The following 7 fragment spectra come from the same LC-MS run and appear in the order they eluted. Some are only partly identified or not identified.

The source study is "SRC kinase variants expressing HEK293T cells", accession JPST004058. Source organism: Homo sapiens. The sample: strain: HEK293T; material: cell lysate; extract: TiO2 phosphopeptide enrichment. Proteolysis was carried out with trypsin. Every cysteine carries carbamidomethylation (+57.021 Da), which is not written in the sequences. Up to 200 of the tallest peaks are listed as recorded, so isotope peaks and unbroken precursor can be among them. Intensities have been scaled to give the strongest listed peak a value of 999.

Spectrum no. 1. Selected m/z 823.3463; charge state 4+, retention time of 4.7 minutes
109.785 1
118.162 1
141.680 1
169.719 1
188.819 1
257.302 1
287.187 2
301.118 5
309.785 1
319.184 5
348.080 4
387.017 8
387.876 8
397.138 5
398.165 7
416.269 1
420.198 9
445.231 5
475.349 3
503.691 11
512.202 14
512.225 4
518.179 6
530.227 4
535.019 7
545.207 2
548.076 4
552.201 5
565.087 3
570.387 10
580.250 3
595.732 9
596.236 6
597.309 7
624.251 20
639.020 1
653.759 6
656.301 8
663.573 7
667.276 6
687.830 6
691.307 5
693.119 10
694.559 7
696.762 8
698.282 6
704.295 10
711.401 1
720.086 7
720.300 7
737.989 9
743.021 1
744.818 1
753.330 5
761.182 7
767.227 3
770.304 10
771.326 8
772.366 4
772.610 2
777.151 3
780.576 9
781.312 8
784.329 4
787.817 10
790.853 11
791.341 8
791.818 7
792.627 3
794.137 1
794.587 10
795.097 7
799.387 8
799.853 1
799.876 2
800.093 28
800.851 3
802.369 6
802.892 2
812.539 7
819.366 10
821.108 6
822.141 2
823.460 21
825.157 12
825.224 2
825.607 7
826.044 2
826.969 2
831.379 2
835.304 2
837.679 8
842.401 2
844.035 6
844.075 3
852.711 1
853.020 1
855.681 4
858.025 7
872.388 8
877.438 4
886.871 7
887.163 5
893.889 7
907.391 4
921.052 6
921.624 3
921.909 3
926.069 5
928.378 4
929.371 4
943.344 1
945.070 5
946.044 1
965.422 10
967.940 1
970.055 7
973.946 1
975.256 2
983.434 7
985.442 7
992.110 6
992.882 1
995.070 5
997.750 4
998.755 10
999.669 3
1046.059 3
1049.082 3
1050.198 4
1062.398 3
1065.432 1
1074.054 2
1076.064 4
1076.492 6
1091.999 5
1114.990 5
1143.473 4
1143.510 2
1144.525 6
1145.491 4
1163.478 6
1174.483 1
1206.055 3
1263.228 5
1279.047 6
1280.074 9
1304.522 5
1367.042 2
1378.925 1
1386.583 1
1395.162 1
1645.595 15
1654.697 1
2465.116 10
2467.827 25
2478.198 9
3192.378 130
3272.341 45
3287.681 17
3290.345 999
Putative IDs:
1. DGQGTAGGHGSGGGQRPGGGHGSGGGQGPGDGHGS[Phospho]GGGK [unlikely]
2. DGQGTAGGHGSGGGQRPGGGHGS[Phospho]GGGQGPGDGHGSGGGK [unlikely]
3. DGQGTAGGHGS[Phospho]GGGQRPGGGHGSGGGQGPGDGHGSGGGK [unlikely]
4. DGQGT[Phospho]AGGHGSGGGQRPGGGHGSGGGQGPGDGHGSGGGK [unlikely]
Marked peaks (best match):
ion	m/z
b_3	301.118
b_6-H2O	512.202
b_18+++	512.225
b_6	530.227
y_13++	595.732
y_13++ iso1	596.236
y_14++	624.251
y_18-H3PO4++	704.295
y_9-H3PO4	753.330
b_9	781.312
y_38++++	794.587
y_11-H3PO4	907.391
y_33+++	921.052
b_22++	921.909
b_23++	965.422
y_12	1062.398
b_27++	1114.990
b_28++	1143.473
y_28-H2O++	1174.483
y_15	1304.522
parent	3290.345

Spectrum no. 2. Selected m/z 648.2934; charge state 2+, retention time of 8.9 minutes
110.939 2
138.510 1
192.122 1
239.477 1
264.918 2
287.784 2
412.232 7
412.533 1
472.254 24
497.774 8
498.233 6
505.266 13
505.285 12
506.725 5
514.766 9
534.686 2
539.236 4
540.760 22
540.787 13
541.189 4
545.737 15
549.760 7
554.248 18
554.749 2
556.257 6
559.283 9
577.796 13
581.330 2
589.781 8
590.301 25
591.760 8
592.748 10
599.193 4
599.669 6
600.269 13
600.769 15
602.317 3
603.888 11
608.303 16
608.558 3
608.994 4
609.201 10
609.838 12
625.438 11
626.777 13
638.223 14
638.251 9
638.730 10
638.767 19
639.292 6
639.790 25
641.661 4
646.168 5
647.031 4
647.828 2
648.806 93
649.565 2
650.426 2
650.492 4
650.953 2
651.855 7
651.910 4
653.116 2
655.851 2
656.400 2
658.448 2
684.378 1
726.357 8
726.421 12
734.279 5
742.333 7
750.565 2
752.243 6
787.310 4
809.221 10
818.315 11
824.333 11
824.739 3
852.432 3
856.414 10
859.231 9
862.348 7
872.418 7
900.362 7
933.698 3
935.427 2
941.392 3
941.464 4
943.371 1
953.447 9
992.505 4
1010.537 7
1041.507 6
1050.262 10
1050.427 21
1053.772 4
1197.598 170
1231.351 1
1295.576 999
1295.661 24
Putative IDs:
1. TSPGGRTS[Phospho]PEAR [likely]
2. TSPGGRT[Phospho]SPEAR [unlikely]
Protein match: Protein bicaudal D homolog 2 (BICD2, Q8TD16)
Taxon: Homo sapiens
Marked peaks (best match):
ion	m/z
y_4	472.254
y_10-H3PO4++	505.266
y_10-NH3++	545.737
y_10++	554.248
y_10++ iso1	554.749
parent-H2O++	639.292
b_8-H3PO4	726.357
b_8	824.333
y_8-H2O	935.427
b_10	1050.427
parent	1295.576

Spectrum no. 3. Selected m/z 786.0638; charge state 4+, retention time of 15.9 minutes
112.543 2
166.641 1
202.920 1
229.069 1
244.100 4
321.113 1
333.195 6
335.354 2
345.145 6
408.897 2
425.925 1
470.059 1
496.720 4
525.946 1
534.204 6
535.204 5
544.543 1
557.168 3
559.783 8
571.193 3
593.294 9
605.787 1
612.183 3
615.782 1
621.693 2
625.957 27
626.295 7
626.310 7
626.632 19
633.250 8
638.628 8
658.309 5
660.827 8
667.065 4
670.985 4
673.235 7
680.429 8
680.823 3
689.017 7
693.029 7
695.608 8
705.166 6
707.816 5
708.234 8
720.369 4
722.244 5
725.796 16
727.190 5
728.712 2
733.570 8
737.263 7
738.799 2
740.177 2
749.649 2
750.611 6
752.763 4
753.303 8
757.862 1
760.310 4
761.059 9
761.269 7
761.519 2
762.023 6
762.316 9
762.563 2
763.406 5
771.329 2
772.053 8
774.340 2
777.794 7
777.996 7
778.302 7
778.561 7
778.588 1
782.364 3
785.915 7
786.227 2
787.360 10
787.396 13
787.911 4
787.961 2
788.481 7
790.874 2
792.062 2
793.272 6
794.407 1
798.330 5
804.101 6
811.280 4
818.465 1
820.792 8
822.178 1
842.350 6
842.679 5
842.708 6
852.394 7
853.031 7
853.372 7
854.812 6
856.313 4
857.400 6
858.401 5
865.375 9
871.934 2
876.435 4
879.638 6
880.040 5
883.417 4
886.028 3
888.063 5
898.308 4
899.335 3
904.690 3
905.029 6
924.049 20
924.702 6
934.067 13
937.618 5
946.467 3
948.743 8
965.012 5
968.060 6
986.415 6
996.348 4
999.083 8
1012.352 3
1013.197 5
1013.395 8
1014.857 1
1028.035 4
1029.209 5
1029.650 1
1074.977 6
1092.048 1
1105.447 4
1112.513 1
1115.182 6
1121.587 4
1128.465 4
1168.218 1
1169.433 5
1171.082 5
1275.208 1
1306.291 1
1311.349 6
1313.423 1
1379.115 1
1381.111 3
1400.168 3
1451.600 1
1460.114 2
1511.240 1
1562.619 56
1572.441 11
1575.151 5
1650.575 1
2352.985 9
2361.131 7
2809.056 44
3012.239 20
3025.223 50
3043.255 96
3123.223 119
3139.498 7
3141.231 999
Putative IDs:
1. NEEDEGHSNSS[Phospho]PRHS[Phospho]EAATAQREEWK [unlikely]
2. NEEDEGHS[Phospho]NSS[Phospho]PRHSEAATAQREEWK [unlikely]
3. NEEDEGHSNS[Phospho]S[Phospho]PRHSEAATAQREEWK [unlikely]
4. NEEDEGHSNSS[Phospho]PRHSEAAT[Phospho]AQREEWK [unlikely]
Marked peaks (best match):
ion	m/z
y_2	333.195
a_3	345.145
y_9++	559.783
y_15+++	625.957
y_15+++ iso1	626.295
y_23++++	693.029
b_7-H2O	793.272
b_7	811.280
y_21+++	842.350
y_21+++ iso1	842.679
b_8	898.308
y_7	946.467
b_9	1012.352
y_16-NH3++	1013.395
b_24	2809.056
parent	3141.231

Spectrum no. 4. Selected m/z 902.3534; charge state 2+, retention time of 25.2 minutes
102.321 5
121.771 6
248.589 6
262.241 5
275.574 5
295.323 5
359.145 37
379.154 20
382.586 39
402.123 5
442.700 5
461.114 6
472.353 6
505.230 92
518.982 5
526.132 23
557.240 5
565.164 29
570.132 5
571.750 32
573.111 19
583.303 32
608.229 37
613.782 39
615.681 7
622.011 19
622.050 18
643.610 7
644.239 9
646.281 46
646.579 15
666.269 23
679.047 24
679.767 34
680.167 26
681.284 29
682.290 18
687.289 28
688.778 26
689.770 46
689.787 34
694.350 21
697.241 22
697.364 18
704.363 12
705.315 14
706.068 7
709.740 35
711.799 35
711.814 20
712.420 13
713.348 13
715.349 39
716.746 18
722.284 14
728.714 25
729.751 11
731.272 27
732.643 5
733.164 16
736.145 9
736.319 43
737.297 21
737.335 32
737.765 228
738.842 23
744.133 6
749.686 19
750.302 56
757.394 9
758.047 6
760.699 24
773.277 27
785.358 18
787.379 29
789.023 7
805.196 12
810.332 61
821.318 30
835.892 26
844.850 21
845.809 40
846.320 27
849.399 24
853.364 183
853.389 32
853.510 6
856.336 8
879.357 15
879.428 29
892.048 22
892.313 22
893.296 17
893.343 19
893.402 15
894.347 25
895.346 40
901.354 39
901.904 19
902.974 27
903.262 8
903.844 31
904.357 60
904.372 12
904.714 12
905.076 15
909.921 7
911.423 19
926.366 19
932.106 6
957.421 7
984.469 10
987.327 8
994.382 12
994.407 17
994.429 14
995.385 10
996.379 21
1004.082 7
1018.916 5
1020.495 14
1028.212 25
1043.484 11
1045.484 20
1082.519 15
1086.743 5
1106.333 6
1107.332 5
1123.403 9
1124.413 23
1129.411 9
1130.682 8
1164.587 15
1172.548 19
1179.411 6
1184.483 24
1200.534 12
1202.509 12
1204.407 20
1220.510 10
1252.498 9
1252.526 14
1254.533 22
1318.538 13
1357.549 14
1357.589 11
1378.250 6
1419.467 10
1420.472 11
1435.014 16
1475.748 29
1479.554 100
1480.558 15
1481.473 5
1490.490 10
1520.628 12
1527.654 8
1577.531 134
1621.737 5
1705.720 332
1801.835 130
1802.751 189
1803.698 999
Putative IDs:
1. LLSAS[Phospho]EEDENMGGEDK [likely]
2. LLS[Phospho]ASEEDENMGGEDK [unlikely]
Protein match: Bromodomain and WD repeat-containing protein 3 (BRWD3, Q6RI45)
Taxon: Homo sapiens
Marked peaks (best match):
ion	m/z
y_5	505.230
b_6-H3PO4	583.303
b_6	681.284
b_6 iso1	682.290
y_7	750.302
b_7	810.332
y_15++	845.809
parent-H3PO4++	853.364
y_8	879.357
parent-H2O++	893.343
y_9	994.382
y_9 iso1	995.385
y_10	1123.403
y_12	1419.467
y_12 iso1	1420.472
y_14-H3PO4	1479.554
y_14-H3PO4 iso1	1480.558
y_13	1490.490
y_14	1577.531
parent	1803.698

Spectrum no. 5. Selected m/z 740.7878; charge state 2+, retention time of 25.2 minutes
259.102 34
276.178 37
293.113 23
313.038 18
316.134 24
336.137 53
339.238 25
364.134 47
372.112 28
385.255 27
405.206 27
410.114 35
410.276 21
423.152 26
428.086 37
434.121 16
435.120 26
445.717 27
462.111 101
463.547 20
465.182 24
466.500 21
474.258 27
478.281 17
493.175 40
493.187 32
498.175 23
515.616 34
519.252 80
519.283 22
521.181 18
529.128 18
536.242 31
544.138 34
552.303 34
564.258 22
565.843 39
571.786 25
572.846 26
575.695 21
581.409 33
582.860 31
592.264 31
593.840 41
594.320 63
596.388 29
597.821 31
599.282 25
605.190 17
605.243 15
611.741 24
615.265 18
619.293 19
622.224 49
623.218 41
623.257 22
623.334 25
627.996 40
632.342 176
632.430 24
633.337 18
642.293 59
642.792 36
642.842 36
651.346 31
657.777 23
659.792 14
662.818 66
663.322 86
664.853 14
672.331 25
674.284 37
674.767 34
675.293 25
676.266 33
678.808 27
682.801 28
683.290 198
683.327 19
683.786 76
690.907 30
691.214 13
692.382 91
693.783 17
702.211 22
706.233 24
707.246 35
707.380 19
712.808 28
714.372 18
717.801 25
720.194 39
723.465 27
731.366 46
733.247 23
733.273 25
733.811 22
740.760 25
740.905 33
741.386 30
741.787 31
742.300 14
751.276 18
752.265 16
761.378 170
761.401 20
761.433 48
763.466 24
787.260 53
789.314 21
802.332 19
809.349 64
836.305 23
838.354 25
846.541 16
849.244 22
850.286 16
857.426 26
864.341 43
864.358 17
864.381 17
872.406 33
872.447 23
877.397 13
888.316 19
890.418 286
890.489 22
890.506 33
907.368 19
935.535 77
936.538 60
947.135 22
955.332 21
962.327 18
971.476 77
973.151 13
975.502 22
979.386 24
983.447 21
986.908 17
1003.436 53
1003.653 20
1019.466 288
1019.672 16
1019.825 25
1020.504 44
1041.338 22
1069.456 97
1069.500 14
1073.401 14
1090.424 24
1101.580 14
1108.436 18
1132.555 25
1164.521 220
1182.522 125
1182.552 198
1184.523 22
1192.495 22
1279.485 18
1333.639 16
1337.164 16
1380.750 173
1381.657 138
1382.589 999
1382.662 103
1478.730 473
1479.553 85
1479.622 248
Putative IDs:
1. S[Phospho]MYEEEINETR [confident]
Elemental formula: C57H90N15O27PS
Error: +1.5 ppm
Share of listed intensity explained: 21%
Backbone bonds with an ion: 7 of 10
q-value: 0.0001
Protein match: Lamin-B1 (LMNB1, P20700)
Taxon: Homo sapiens
Marked peaks:
ion	m/z
b_3-H3PO4	364.134
y_3	405.206
a_3	434.121
y_7++	445.717
b_3	462.111
b_4-H3PO4	493.175
y_4	519.252
b_5-H3PO4	622.224
y_5	632.342
b_5	720.194
y_6	761.378
b_6	849.244
b_7-H3PO4	864.341
y_7-H2O	872.406
y_7	890.418
b_7	962.327
y_8	1019.466
y_9-H2O	1164.521
y_9	1182.522

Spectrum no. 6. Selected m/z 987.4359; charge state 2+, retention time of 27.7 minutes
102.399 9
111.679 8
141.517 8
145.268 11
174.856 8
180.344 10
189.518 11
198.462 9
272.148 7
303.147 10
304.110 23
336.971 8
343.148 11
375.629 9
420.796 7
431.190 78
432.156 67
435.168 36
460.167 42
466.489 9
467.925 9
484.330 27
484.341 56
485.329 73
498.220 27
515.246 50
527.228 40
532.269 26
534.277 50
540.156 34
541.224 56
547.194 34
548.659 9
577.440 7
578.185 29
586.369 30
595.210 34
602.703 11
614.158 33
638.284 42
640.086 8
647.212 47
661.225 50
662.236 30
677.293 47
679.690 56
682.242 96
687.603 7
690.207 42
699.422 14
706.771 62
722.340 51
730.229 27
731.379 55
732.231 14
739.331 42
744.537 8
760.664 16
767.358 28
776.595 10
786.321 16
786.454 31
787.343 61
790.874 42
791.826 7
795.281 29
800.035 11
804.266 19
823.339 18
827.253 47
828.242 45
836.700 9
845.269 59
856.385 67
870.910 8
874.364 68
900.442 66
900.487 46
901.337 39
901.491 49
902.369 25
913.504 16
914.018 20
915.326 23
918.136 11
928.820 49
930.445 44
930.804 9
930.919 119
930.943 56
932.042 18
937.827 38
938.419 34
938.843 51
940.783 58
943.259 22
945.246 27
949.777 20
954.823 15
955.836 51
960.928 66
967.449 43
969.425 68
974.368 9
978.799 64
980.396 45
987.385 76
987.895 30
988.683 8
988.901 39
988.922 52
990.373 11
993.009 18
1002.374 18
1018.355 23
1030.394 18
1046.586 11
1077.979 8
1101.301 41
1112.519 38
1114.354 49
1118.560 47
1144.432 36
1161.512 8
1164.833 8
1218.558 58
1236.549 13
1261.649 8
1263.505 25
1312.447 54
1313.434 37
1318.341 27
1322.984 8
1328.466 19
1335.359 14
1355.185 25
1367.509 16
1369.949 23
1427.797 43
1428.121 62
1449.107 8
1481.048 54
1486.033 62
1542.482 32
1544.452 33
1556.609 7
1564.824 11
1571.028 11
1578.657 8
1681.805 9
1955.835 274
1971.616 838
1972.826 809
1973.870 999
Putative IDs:
1. QVSAES[Phospho]SSSMNSNTPLVR [possible]
2. QVSAESSS[Phospho]SMNSNTPLVR [unlikely]
3. QVSAESS[Phospho]SSMNSNTPLVR [unlikely]
4. QVS[Phospho]AESSSSMNSNTPLVR [unlikely]
Marked peaks (best match):
ion	m/z
y_4	484.330
b_5-NH3	498.220
b_5	515.246
b_6	682.242
y_6	699.422
y_14-NH3++	786.321
y_7	786.454
y_8	900.487
y_8 iso1	901.491
y_10	1118.560
parent	1973.870

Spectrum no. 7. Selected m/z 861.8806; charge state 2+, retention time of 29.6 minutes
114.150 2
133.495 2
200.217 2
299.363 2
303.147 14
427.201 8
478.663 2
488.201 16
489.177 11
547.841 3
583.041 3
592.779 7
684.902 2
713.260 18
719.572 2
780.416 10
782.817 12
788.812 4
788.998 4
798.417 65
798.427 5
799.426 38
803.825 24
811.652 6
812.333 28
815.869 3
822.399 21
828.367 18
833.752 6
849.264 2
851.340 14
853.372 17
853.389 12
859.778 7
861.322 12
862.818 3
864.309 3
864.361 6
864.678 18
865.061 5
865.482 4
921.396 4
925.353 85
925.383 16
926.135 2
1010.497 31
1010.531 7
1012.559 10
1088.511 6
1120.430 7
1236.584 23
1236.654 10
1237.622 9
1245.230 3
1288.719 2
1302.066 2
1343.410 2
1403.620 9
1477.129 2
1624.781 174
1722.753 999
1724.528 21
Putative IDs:
1. YRS[Phospho]PEPDPYLSYR [probable]
Elemental formula: C75H108N19O26P
Error: +0.9 ppm
Share of listed intensity explained: 70%
Backbone bonds with an ion: 3 of 12
Protein match: Dual specificity protein kinase CLK3 (CLK3, P49761)
Taxon: Homo sapiens
Marked peaks:
ion	m/z
b_2-NH3	303.147
b_5	713.260
y_6-H2O	780.416
y_6	798.417
y_6 iso1	799.426
parent-NH3++	853.372
b_7	925.353
y_8	1010.497
y_10	1236.584
parent	1722.753